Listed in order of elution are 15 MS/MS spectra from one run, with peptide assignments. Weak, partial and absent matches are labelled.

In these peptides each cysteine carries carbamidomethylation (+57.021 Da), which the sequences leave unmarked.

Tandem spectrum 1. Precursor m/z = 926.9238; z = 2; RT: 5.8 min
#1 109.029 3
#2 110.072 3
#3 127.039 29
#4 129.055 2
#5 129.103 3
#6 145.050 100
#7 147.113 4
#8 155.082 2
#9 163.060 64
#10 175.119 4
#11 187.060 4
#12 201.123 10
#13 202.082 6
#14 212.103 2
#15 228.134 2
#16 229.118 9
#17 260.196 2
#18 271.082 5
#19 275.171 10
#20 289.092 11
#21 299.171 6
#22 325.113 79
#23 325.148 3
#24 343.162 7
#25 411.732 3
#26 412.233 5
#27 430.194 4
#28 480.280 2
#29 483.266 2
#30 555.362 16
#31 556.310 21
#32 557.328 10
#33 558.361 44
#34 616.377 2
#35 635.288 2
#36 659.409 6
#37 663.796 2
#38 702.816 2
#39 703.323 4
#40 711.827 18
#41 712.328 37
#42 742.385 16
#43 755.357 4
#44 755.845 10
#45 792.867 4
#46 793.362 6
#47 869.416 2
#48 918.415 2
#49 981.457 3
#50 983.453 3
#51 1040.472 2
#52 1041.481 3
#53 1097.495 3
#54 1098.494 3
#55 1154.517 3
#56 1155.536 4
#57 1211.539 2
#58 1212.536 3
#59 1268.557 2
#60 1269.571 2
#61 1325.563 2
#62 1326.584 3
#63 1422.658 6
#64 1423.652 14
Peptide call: DLNSPGGGGGGGGGGGGGTAHGAK via the M+1 peak
ID confidence: 99%
Bond coverage: 14 of 23
Annotation:
- 110.072: immonium H
- 129.103: y1-H2O+
- 147.113: y1+
- 201.123: a2+
- 229.118: b2+
- 275.171: y3+
- 325.148: b3-H2O+
- 343.162: b3+
- 412.233: y4+
- 430.194: b4+
- 483.266: y5+
- 702.816: y20-H2O++
- 703.323: y20-NH3++
- 711.827: y20++
- 712.328: y20++ isotope
- 755.357: y21++
- 869.416: y11+
- 983.453: y13+
- 1040.472: y14+
- 1041.481: y14+ isotope
- 1097.495: y15+
- 1098.494: y15+ isotope
- 1154.517: y16+
- 1211.539: y17+
- 1212.536: y17+ isotope
- 1268.557: y18+
- 1269.571: y18+ isotope
- 1422.658: y20+
- 1423.652: y20+ isotope

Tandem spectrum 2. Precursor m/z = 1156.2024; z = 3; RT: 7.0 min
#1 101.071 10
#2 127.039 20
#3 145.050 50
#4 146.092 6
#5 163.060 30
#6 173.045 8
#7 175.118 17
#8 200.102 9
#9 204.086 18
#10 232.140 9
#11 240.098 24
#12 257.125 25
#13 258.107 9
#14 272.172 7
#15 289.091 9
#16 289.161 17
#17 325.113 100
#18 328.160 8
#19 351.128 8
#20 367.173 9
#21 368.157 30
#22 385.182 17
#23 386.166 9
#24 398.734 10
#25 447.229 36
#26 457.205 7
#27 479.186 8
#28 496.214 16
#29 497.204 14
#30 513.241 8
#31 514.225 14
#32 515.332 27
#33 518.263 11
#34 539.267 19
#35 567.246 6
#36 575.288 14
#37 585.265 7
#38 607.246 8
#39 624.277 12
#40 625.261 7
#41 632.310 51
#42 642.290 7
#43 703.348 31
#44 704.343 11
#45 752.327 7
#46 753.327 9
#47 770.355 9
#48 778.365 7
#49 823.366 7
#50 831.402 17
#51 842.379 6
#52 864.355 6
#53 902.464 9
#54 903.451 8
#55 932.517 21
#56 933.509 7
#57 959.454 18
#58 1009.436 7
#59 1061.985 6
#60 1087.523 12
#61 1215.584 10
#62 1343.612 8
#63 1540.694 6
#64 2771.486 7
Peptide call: AQQEQQQQQQQEQQQQQQQQQQAGGAGTGGR via the M+1 peak
ID confidence: 95%
Bond coverage: 16 of 30
Annotation:
- 101.071: immonium Q
- 175.118: y1+
- 200.102: b2+
- 232.140: y2+
- 257.125: int. QAG
- 289.161: y3+
- 328.160: b3+
- 368.157: int. QQE-H2O
- 385.182: int. QQQ
- 386.166: int. QQE
- 447.229: y5+
- 457.205: b4+
- 513.241: int. QQQQ
- 514.225: int. QQEQ
- 518.263: y6+
- 567.246: b5-H2O+
- 575.288: y7+
- 585.265: b5+
- 632.310: y8+
- 703.348: y9+
- 823.366: b7-H2O+
- 831.402: y10+
- 959.454: y11+
- 1087.523: y12+
- 1215.584: y13+

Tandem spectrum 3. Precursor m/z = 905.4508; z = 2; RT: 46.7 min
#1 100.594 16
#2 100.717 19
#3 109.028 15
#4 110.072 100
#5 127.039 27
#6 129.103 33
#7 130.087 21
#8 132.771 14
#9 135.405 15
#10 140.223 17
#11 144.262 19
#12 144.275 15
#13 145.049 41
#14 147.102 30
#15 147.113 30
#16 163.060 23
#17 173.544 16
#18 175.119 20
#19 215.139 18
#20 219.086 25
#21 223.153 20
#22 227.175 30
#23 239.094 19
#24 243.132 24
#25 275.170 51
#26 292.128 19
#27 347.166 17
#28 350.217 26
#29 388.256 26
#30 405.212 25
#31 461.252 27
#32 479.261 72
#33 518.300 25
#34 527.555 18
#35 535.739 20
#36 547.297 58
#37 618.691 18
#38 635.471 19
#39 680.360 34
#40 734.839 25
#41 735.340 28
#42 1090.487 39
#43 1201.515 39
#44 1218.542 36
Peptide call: EIVHIQGGQCGN(+0.98)QIGAK
ID confidence: 45%
Close rivals: EIVHIQGGQCGNQ(+0.98)IGAK [25%]; EIVHIQGGQ(+0.98)CGNQIGAK [25%]
The doubt is over which residue is modified.
Annotation for the first candidate:
- 110.072: immonium H
- 129.103: y1-H2O+
- 130.087: y1-NH3+
- 147.113: y1+
- 215.139: a2+
- 243.132: b2+
- 275.170: y3+
- 350.217: int. IVH
- 388.256: y4+
- 461.252: b4-H2O+
- 479.261: b4+
- 734.839: y14++
- 735.340: y14++ isotope
- 1090.487: y11+
- 1201.515: y12-NH3+
- 1218.542: y12+

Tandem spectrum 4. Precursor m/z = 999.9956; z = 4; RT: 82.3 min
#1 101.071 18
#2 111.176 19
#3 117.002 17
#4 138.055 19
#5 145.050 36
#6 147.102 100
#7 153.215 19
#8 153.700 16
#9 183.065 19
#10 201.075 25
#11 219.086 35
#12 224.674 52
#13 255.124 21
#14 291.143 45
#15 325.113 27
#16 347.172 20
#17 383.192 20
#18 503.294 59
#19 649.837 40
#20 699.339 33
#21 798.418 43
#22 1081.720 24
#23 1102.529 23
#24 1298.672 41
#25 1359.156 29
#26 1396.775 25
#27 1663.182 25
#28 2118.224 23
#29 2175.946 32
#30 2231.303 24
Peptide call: LHDVYAVGPAQQQQQQQQQQQQHPPGGVSVSDAASVR via the M+2 peak
ID confidence: 45%
Close rivals: none of these [55%]
Annotation:
- 101.071: immonium Q
- 503.294: y5+
- 649.837: y14++
- 699.339: b6+
- 798.418: b7+
- 1102.529: y21++
- 1298.672: y14+

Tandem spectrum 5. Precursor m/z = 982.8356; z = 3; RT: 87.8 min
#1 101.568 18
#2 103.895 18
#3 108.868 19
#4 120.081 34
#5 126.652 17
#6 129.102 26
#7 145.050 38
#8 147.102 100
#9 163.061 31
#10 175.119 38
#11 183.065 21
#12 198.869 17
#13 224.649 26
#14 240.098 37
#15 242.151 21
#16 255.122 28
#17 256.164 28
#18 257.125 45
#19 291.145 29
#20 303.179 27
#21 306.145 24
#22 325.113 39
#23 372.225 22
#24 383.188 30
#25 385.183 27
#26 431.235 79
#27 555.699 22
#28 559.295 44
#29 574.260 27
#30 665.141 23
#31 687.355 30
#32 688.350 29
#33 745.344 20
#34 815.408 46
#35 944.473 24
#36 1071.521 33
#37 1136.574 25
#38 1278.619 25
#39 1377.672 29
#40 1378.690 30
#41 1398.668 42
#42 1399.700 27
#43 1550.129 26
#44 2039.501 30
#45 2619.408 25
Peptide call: AALASAMGAHPSAAAVLQQQQQQQQQQR via the M+1 peak
ID confidence: 90%
Bond coverage: 11 of 27
Annotation:
- 175.119: y1+
- 242.151: int. AAV
- 256.164: b3+
- 303.179: y2+
- 385.183: int. QQQ
- 431.235: y3+
- 559.295: y4+
- 687.355: y5+
- 815.408: y6+
- 1071.521: y8+
- 1136.574: b13+
- 1278.619: b15+
- 1377.672: b16+

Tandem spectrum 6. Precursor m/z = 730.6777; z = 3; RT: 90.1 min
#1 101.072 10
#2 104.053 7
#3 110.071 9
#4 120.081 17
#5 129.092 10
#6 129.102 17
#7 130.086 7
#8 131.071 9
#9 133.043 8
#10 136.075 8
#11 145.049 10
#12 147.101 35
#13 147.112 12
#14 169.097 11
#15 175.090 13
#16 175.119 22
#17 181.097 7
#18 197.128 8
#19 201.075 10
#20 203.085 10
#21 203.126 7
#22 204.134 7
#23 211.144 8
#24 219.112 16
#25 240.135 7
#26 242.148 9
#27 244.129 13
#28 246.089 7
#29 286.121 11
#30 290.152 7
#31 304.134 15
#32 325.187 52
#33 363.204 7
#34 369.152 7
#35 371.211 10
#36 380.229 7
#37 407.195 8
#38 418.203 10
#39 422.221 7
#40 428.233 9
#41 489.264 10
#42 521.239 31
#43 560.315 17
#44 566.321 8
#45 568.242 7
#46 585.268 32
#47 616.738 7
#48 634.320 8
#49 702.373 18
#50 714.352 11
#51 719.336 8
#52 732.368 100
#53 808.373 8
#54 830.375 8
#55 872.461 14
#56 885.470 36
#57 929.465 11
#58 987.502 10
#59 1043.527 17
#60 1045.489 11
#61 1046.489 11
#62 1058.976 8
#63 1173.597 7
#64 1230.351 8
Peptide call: FAASPGGMGGGAGGAGGGGGGGLLNER via the M+1 peak
ID confidence: 90%
Bond coverage: 7 of 26
Annotation:
- 104.053: immonium M
- 120.081: immonium F
- 175.119: y1+
- 219.112: b2+
- 290.152: b3+
- 418.203: y3+
- 872.461: y9+
- 929.465: y10+
- 1043.527: y12+

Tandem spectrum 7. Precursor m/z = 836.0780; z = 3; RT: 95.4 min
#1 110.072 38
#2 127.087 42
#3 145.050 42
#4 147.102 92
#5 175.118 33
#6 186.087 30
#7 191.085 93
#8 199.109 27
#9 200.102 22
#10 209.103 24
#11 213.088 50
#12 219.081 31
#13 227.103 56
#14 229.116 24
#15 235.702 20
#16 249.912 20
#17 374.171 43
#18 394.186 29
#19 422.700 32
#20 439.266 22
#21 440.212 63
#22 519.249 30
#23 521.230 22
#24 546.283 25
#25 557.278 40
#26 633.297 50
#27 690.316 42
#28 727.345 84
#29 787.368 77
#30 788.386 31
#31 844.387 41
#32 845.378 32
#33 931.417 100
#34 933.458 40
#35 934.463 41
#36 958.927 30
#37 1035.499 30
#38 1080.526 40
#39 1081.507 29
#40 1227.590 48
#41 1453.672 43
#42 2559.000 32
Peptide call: NAPDLNPAGGGGVAGNVISGPGGGGGGGSGK via the M+1 peak
ID confidence: 60%
Close rivals: none of these [40%]
Annotation:
- 186.087: b2+
- 394.186: y11++
- 422.700: y12++
- 440.212: int. PDLN
- 519.249: y7+
- 633.297: y9+
- 690.316: y10+
- 787.368: y11+
- 844.387: y12+
- 931.417: y13+

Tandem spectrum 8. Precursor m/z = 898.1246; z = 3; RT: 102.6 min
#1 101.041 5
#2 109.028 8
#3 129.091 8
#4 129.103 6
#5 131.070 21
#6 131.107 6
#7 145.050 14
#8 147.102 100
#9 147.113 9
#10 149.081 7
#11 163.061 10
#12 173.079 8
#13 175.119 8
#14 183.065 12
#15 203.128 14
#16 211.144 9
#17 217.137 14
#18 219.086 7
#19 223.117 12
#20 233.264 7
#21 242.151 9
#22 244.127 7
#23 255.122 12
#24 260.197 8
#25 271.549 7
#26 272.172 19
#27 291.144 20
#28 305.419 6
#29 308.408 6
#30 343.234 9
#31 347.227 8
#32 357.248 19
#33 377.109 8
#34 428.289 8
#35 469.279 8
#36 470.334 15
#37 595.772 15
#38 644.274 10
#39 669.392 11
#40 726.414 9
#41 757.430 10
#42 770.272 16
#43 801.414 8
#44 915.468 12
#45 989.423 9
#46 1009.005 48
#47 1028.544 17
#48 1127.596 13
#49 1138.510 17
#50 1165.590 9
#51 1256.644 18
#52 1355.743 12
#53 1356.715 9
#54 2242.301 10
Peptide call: LAGLAGVSPSAGPASGGGGGGGGGGGTGPGSAPLK via the M+2 peak
ID confidence: 60%
Close rivals: none of these [40%]
Annotation:
- 129.103: y1-H2O+
- 147.113: y1+
- 242.151: b3+
- 260.197: y2+
- 357.248: y3+
- 428.289: y4+
- 669.392: b8+
- 726.414: y8+

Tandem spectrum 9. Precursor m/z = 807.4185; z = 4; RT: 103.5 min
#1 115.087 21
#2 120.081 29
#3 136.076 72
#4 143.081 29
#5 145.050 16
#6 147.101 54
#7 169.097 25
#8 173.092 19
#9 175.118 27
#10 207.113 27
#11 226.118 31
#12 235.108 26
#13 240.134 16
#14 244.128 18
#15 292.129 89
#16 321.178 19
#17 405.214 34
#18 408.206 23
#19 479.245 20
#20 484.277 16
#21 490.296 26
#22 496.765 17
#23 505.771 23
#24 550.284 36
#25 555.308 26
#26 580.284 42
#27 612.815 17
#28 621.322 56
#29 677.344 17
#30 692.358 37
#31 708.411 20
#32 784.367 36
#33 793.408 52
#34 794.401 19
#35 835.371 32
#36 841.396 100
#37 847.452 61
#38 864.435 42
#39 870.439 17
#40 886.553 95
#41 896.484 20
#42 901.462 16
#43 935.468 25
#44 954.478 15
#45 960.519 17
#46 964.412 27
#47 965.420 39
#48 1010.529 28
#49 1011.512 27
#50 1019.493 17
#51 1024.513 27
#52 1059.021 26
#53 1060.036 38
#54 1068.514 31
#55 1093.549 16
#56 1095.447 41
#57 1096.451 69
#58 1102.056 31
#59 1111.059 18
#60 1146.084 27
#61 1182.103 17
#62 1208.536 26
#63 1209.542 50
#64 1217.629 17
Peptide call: AALRPAGASTNVDEALRPQEATAAATAAAASSSK via the M+1 peak
ID confidence: 99%
Bond coverage: 20 of 33
Annotation:
- 115.087: a2+
- 143.081: b2+
- 226.118: int. PAG
- 244.128: int. ATA
- 321.178: y3+
- 408.206: y4+
- 479.245: y5+
- 496.765: b11-H2O++
- 505.771: b11++
- 550.284: y6+
- 555.308: b12++
- 612.815: b13++
- 621.322: y7+
- 677.344: b14++
- 692.358: y8+
- 708.411: b8+
- 793.408: y9+
- 847.452: b17++
- 864.435: y10+
- 896.484: b10+
- 901.462: y19++
- 935.468: y11+
- 1010.529: b11+
- 1024.513: b20++
- 1059.021: y22++
- 1060.036: b21++
- 1102.056: b22-NH3++
- 1146.084: b23++

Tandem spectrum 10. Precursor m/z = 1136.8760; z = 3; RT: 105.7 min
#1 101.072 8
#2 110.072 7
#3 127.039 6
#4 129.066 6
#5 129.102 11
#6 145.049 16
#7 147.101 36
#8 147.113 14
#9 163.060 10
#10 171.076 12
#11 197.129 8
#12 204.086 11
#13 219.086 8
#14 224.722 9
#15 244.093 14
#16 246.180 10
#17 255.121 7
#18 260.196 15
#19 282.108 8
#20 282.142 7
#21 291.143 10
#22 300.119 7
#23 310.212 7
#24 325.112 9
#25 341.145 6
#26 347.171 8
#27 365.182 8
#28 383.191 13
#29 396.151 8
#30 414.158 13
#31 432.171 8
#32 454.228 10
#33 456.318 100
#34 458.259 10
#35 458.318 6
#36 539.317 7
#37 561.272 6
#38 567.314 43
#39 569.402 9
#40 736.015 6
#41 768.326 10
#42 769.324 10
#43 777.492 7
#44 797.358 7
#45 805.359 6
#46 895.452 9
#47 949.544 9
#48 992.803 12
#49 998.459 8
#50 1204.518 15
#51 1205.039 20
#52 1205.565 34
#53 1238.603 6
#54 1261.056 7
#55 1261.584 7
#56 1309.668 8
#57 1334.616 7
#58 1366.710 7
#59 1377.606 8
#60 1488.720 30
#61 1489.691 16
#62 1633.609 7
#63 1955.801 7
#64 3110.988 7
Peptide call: GADSTPPSTALPGGGGGGGGVDSTSGSSADGDAHIPVIK via the M+2 peak
ID confidence: 90%
Bond coverage: 11 of 38
Annotation:
- 101.072: a2+
- 110.072: immonium H
- 129.066: b2+
- 129.102: y1-H2O+
- 147.113: y1+
- 244.093: b3+
- 260.196: y2+
- 282.142: int. PPS
- 310.212: int. IPV
- 383.191: int. STPP
- 414.158: b5-H2O+
- 432.171: b5+
- 454.228: int. PPSTA
- 456.318: y4+
- 567.314: int. PPSTAL
- 569.402: y5+
- 777.492: y7+
- 949.544: y9+
- 1309.668: y13+
- 1366.710: y14+

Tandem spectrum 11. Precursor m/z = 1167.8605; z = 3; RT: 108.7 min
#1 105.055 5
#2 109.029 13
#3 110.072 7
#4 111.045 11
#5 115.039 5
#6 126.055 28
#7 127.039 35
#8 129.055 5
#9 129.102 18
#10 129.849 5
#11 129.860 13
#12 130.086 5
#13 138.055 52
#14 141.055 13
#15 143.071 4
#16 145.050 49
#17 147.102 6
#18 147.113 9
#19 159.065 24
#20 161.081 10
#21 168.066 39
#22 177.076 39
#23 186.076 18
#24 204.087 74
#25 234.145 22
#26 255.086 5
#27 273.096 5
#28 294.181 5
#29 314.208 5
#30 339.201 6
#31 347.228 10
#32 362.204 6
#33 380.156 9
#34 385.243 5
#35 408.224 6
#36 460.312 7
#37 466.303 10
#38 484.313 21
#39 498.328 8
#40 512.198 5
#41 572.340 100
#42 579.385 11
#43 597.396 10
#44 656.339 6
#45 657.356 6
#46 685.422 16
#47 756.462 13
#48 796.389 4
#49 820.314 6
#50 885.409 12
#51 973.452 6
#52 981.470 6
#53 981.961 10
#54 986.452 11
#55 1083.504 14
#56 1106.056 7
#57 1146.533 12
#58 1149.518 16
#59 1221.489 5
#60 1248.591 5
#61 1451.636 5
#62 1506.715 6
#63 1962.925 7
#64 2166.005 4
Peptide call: KEAESCDCLQGFQ(+0.98)VCHSLGGGTGSGM(+15.99)GTLLISK
ID confidence: 35%
Close rivals: KEAESCDCLQGFQVCHSLGGGTGSGM(+15.99)GTLLISK via the M+1 peak [20%]; none of these [45%]
Either deamidation, or the instrument picked a heavier isotope.
Annotation for the first candidate:
- 110.072: immonium H
- 129.102: y1-H2O+
- 130.086: y1-NH3+
- 147.113: y1+
- 234.145: y2+
- 347.228: y3+
- 460.312: y4+
- 820.314: b7+
- 1146.533: p-CH4SO+++
- 1221.489: b10+

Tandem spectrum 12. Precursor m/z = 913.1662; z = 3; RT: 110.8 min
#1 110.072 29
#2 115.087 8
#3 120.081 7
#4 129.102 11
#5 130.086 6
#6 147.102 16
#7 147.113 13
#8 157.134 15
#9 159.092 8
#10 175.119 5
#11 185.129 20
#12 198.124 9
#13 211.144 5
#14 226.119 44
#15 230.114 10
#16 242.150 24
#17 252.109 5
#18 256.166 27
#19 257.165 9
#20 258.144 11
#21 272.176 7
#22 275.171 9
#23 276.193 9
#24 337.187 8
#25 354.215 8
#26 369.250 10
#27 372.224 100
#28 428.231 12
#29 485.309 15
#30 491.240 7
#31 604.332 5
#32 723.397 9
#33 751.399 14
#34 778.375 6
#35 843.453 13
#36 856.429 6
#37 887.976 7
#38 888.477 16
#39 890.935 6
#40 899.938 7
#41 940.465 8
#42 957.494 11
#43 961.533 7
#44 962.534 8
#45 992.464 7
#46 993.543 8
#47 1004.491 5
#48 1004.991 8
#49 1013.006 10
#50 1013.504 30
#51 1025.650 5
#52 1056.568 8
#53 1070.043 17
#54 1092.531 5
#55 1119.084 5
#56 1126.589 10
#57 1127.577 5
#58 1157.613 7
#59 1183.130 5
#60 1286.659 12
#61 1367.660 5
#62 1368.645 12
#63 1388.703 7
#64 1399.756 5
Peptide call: AIAIMNHPIPNTDN(+0.98)AHSVQIILPQK via the M+1 peak
ID confidence: 75%
Close rivals: AIAIMNHPIPN(+0.98)TDNAHSVQIILPQK via the M+1 peak [10%]; none of these [15%]
Annotation for the first candidate:
- 110.072: immonium H
- 129.102: y1-H2O+
- 130.086: y1-NH3+
- 147.113: y1+
- 157.134: a2+
- 185.129: b2+
- 198.124: int. PQ-CO
- 211.144: int. PI
- 226.119: int. PQ
- 242.150: int. QI
- 252.109: int. NH
- 256.166: b3+
- 258.144: y2-NH3+
- 275.171: y2+
- 354.215: y3-H2O+
- 369.250: b4+
- 372.224: y3+
- 485.309: y4+
- 723.397: y13-H2O++
- 751.399: b7+
- 856.429: b16++
- 888.477: y16++
- 890.935: b17-H2O++
- 899.938: b17++
- 940.465: b18-H2O++
- 961.533: b9+
- 962.534: b9+ isotope
- 993.543: y18++
- 1004.491: b19-H2O++
- 1004.991: b19-NH3++
- 1013.504: b19++
- 1025.650: y9+
- 1070.043: b20++
- 1119.084: y20++
- 1126.589: b21++
- 1183.130: b22++
- 1286.659: b24-H2O++
- 1388.703: b13+

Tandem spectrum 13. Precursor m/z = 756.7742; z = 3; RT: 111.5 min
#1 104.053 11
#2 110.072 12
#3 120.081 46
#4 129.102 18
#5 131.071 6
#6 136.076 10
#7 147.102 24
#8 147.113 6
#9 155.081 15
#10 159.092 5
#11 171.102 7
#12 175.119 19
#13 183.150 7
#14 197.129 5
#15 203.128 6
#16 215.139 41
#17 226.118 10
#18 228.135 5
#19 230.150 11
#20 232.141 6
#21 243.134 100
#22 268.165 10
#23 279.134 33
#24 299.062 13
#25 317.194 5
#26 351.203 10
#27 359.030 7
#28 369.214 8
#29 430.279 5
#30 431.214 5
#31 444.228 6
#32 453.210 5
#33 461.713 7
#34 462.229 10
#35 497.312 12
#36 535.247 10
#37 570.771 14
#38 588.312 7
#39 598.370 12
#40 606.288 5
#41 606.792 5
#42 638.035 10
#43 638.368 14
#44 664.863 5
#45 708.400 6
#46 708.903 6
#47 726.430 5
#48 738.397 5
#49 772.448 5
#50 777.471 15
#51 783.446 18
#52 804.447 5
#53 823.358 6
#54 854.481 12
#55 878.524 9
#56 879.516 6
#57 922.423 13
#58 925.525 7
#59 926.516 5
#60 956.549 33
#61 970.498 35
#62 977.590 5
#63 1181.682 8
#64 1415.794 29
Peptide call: IEIPGLTKPHGFVTPLHLAAR via the M+1 peak
ID confidence: 99%
Bond coverage: 12 of 20
Annotation:
- 110.072: immonium H
- 120.081: immonium F
- 155.081: int. PG
- 175.119: y1+
- 215.139: a2+
- 230.150: int. TK
- 243.134: b2+
- 268.165: int. IPG
- 317.194: y3+
- 369.214: int. PGLT
- 430.279: y4+
- 497.312: int. PGLTK
- 638.035: y18+++
- 638.368: y18+++ isotope
- 708.400: y13++
- 708.903: y13++ isotope
- 772.448: y14++
- 777.471: y7+
- 878.524: y8+
- 879.516: y16++
- 956.549: y18++
- 977.590: y9+
- 1181.682: y11+
- 1415.794: y13+

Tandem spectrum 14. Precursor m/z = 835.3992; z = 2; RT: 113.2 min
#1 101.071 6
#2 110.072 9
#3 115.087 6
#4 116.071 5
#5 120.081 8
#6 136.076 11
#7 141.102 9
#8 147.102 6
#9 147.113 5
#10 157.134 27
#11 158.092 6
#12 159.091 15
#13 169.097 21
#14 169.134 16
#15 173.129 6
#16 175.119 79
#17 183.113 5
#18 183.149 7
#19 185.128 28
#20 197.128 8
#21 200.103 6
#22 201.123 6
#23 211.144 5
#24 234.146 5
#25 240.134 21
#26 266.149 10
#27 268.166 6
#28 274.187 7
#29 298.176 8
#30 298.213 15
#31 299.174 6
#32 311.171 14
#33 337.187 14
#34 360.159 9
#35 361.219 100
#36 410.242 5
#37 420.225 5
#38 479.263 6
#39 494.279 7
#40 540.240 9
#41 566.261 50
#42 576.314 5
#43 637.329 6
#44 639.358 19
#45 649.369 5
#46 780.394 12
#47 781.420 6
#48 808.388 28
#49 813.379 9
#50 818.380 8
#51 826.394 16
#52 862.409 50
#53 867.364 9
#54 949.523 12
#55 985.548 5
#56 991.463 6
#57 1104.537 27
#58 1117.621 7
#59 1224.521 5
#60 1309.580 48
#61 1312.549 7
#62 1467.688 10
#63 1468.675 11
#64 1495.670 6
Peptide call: AILMDLEPGTMDSVR, carrying a sodium ion in place of a proton (+21.982 Da) at an undetermined site
ID confidence: 90%
Annotation:
- 157.134: a2+
- 158.092: y1-NH3+
- 175.119: y1+
- 185.128: b2+
- 274.187: y2+
- 298.213: b3+
- 361.219: y3+
- 566.261: b5+
- 780.394: a7+
- 808.388: b7+
- 826.394: p-H2O++
- 862.409: y8+
- 1104.537: y10+
- 1224.521: y11-NH3+
- 1309.580: b12+
- 1467.688: a14+
- 1495.670: b14+

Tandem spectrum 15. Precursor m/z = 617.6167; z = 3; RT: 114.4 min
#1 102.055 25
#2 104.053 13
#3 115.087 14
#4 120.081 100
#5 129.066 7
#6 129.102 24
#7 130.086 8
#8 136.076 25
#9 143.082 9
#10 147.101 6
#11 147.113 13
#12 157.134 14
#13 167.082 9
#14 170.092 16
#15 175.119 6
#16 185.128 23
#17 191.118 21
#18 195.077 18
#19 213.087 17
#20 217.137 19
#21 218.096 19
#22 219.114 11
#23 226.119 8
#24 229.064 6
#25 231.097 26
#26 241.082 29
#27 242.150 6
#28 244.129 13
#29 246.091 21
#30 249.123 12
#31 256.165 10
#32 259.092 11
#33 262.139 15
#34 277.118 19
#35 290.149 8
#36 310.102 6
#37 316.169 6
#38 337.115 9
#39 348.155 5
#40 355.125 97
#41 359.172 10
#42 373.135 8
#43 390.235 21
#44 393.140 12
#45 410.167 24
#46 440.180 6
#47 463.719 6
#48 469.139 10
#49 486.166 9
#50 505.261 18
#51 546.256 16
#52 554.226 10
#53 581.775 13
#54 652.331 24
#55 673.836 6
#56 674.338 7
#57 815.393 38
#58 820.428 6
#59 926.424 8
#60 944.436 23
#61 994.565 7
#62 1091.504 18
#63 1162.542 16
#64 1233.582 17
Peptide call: EENMIAAFEYFDKDK via the M+1 peak
ID confidence: 99%
Bond coverage: 13 of 14
Annotation:
- 102.055: a1+
- 104.053: immonium M
- 115.087: int. AA-CO
- 120.081: immonium F
- 129.102: y1-H2O+
- 130.086: y1-NH3+
- 136.076: immonium Y
- 143.082: int. AA
- 147.113: y1+
- 157.134: int. IA-CO
- 185.128: int. IA
- 191.118: int. AF-CO
- 218.096: int. NM-CO
- 219.114: int. AF
- 231.097: a2+
- 241.082: b2-H2O+
- 244.129: y2-H2O+
- 246.091: int. NM
- 249.123: int. FE-CO
- 256.165: int. IAA
- 259.092: b2+
- 262.139: y2+
- 277.118: int. FE
- 290.149: int. AAF
- 316.169: int. MIA
- 348.155: int. AFE
- 355.125: b3-H2O+
- 359.172: int. NMI
- 373.135: b3+
- 390.235: y3+
- 440.180: int. FEY
- 463.719: y7-H2O++
- 486.166: b4-H2O+
- 505.261: y4+
- 546.256: y8++
- 581.775: y9++
- 652.331: y5+
- 673.836: y11++
- 674.338: y11++ isotope
- 815.393: y6+
- 926.424: y7-H2O+
- 944.436: y7+
- 1091.504: y8+
- 1162.542: y9+
- 1233.582: y10+

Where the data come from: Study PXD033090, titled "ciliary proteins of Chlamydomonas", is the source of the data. The biological source of the sample is Chlamydomonas reinhardtii. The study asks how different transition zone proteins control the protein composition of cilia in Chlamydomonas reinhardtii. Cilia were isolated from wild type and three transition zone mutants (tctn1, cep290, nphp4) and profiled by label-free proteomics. The peptides result from digestion with trypsin. Spectra from Q Exactive HF, fragmentation method HCD.